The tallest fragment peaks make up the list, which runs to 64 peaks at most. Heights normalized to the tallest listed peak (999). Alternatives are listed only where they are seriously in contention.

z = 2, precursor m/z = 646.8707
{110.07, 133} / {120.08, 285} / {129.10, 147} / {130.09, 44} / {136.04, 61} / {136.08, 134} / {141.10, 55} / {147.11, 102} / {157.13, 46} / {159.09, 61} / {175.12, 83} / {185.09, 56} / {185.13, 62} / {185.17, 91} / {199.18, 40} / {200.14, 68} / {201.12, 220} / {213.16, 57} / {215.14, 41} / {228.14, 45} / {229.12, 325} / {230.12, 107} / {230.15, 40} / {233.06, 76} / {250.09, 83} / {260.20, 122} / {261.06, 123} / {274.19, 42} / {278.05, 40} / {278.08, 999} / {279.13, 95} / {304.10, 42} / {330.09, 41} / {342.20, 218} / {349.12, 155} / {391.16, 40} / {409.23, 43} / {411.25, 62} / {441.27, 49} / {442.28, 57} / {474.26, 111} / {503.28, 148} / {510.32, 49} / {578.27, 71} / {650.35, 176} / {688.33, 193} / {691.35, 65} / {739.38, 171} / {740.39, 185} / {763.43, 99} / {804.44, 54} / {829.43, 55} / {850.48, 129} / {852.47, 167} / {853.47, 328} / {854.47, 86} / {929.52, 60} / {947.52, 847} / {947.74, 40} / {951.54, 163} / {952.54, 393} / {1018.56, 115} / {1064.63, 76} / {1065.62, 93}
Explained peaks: 274.19: y2 +RV | 411.25: y3 +H | 510.32: y4 +V | 739.38: y6 +ND | 852.47: y7 +L | 951.54: y8 +V | 1064.63: y9 +I | 229.12: b2 +DL | 342.20: b3 +I | 441.27: b4 +V | 201.12: a2 | 110.07: Imm-H
Ranked matches:
1) DLIVLNDVHRV (99%)
Modifications: none
Error: +1.6 ppm
Intensity explained: 20%
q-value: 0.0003
Protein match: Aminopeptidase (anpepb.1, A4FUN4)
Taxon: Danio rerio
Precursor neutral mass: 1291.727 Da
Termini: one end was not made by the enzyme
Residues the ladder does not order: D1-L2, N6-D7, R10-V11

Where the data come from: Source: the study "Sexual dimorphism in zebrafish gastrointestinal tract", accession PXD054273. The sample was taken from Danio rerio. Conditions of this sample: material: gastrointestinal tract. Cleavage enzyme: trypsin. The mass spectrometer used was Q Exactive HF, with HCD as the fragmentation method.